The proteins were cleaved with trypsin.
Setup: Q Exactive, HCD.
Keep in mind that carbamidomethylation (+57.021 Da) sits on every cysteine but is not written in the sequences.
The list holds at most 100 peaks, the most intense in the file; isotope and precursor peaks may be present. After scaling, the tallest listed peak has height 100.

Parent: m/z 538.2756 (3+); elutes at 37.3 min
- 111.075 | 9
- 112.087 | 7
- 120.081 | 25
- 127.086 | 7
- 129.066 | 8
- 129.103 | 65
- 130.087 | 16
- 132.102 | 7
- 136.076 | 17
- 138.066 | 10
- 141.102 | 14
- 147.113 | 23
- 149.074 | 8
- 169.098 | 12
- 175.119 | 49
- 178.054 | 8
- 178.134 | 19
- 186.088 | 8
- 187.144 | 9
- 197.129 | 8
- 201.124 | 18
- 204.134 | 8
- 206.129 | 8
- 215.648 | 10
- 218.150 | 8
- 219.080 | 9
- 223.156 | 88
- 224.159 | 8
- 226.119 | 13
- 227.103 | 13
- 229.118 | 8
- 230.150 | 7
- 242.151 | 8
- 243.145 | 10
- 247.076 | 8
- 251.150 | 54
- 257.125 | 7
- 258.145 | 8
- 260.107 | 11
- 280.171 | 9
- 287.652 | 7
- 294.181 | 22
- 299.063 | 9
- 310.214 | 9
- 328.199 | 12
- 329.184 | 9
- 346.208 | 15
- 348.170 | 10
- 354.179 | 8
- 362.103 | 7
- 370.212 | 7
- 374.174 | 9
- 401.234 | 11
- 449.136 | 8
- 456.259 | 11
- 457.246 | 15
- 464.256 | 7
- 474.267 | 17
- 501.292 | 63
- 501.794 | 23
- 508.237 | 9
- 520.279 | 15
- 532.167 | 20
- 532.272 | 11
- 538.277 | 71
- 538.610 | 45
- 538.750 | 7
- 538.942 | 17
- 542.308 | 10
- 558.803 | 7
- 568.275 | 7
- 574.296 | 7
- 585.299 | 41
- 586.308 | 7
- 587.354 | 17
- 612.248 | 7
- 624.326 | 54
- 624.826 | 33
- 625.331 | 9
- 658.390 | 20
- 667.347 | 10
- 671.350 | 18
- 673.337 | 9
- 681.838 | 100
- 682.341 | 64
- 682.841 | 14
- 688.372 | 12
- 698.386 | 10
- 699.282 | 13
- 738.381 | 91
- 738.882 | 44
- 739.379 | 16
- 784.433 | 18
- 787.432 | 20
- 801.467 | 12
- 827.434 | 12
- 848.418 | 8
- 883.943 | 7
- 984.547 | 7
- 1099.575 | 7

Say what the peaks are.
m/z 112.087: imm(R-17)
m/z 175.119: y1
m/z 201.124: internal-SI
m/z 215.648: y3^2+
m/z 219.080: internal-DM-28
m/z 223.156: a2
m/z 224.159: a2 M+1
m/z 229.118: internal-LD
m/z 247.076: internal-DM
m/z 251.150: b2
m/z 280.171: y4^2+
m/z 348.170: b3-18
m/z 362.103: internal-DMD
m/z 401.234: y6^2+
m/z 449.136: internal-DMDS
m/z 501.292: y8^2+
m/z 501.794: y8^2+ M+1
m/z 532.272: precursor-18^3+
m/z 538.277: precursor^3+
m/z 538.610: precursor^3+ M+1
m/z 538.942: precursor^3+ M+2
m/z 542.308: y4-17
m/z 558.803: y9^2+
m/z 612.248: b5
m/z 624.326: y10^2+
m/z 624.826: y10^2+ M+1
m/z 625.331: y10^2+ M+2
m/z 671.350: y5-17
m/z 681.838: y11^2+
m/z 682.341: y11^2+ M+1
m/z 682.841: y11^2+ M+2
m/z 688.372: y5
m/z 699.282: b6
m/z 738.381: y12^2+
m/z 738.882: y12^2+ M+1
m/z 739.379: y12^2+ M+2
m/z 784.433: y6-17
m/z 801.467: y6
m/z 984.547: y8-17
m/z 1099.575: y9-17

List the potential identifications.
HLDMDSIIEEVRR
Conf.: confident
Lower-ranked matches: none

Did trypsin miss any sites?
Number missed: 1, directly after R12.

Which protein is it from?
IF rod domain-containing protein (KRT75L1, A0A8V1A315, Gallus gallus), residues 352 to 364; the same sequence is also encoded elsewhere (other genes: 2).

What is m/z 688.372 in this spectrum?
m/z 688.372 corresponds to y5, i.e. the last 5 residues (EEVRR), charge 1+.

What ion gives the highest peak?
The peak at m/z 681.838 is assigned to y11^2+, which represents the last 11 residues (DMDSIIEEVRR), charge 2+.